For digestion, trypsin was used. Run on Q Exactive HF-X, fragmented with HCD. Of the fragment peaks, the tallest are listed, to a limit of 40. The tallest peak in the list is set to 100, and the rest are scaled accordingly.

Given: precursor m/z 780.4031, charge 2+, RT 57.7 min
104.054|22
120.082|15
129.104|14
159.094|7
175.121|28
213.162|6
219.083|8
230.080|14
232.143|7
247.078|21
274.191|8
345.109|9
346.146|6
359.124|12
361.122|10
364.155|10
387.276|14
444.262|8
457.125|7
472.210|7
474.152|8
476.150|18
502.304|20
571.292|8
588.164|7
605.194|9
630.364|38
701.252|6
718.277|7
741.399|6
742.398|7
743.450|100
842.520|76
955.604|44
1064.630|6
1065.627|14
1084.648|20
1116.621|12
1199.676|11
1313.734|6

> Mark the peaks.
y1 (175.12); y2 (274.19); y3 (387.28); y4 (502.30); y5 (630.36); y6 (743.45); y7 (842.52); y8 (955.60); y9 (1084.65); y10 (1199.68); b2 (247.08); b3 (361.12); b4 (476.15); b5 (605.19); b6 (718.28); b5-17 (588.16); b6-17 (701.25); a2 (219.08); int. LV (213.16); int. DN (230.08); int. DND (345.11); int. NDE (359.12); int. NDEL (472.21); int. DNDE (474.15); immonium M (104.05)

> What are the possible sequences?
{"MDNDELVLQDLVR": "almost certain, 99%"}

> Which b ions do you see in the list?
b2, b3, b4, b5 and b6.

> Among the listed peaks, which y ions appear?
y1, y2, y3, y4, y5, y6, y7, y8, y9 and y10.

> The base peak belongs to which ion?
That peak, m/z 743.450, is y6: the last 6 residues (LQDLVR), charge 1+.

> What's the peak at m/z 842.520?
The signal at m/z 842.520 is annotated y7: the last 7 residues (VLQDLVR), charge 1+.